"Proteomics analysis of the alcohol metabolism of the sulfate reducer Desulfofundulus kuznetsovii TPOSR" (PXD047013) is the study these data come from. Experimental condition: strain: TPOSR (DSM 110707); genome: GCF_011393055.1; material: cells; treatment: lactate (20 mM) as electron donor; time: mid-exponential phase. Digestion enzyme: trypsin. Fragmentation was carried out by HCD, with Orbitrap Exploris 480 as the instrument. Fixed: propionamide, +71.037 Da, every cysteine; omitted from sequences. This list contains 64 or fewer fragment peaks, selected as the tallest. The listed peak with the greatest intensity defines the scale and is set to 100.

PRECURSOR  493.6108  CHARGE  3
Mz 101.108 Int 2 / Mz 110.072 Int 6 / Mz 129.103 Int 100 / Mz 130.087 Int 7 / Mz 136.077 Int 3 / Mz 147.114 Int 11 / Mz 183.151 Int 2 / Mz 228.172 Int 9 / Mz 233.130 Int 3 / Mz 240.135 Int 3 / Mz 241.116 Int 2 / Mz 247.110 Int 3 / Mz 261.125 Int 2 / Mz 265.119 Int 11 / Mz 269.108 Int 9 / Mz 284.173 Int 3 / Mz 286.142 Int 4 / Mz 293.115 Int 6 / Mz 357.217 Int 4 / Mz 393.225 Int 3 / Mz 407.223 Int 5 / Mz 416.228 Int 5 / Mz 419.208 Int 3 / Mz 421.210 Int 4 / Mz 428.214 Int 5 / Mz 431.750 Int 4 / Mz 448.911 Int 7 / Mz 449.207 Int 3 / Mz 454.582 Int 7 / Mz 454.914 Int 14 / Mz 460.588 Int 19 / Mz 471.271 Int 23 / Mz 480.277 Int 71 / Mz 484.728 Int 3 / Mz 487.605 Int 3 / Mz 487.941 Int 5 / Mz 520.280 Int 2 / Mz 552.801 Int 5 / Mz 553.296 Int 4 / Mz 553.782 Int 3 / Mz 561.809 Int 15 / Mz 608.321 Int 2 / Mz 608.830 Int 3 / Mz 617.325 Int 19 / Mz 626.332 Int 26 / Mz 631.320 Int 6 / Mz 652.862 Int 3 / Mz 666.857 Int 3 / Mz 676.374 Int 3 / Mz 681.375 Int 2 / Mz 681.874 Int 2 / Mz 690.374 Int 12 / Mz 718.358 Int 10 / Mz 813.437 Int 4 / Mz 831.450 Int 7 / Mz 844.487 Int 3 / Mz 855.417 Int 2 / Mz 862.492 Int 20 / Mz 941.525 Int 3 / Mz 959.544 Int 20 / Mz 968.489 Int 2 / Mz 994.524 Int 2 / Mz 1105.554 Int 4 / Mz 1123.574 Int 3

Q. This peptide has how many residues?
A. Number of residues: 12.

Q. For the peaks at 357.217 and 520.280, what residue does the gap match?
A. Measured gap 163.063 versus residue mass 163.063: a match to tyrosine (Y).

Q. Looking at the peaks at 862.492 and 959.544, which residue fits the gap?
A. The difference is 97.052, which corresponds to proline (P), residue mass 97.053.

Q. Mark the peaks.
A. 147.11 -> y1, 284.17 -> y2, 862.49 -> y7, 431.75 -> y7(2+), 959.54 -> y8, 480.28 -> y8(2+), 561.81 -> y9(2+), 626.33 -> y10(2+), 690.37 -> y11(2+), 460.59 -> y11(3+), 228.17 -> b2, 357.22 -> b3, 520.28 -> b4, 617.33 -> b5, 666.86 -> b11(2+), 129.10 -> y1-18, 130.09 -> y1-17, 844.49 -> y7-18, 941.53 -> y8-18, 471.27 -> y8-18(2+), 552.80 -> y9-18(2+), 553.30 -> y9-17(2+), 681.38 -> y11-18(2+), 487.61 -> p-18(3+), 487.94 -> p-17(3+), 233.13 -> internal-YP-28, 261.13 -> internal-YP, 265.12 -> internal-EY-28, 293.12 -> internal-EY, 421.21 -> internal-KEY, 101.11 -> imm K, 110.07 -> imm H, 136.08 -> imm Y, 681.87 -> y11-18(2+) M+1

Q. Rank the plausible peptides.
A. VKEYPPERPVHK
Conf.: 0.99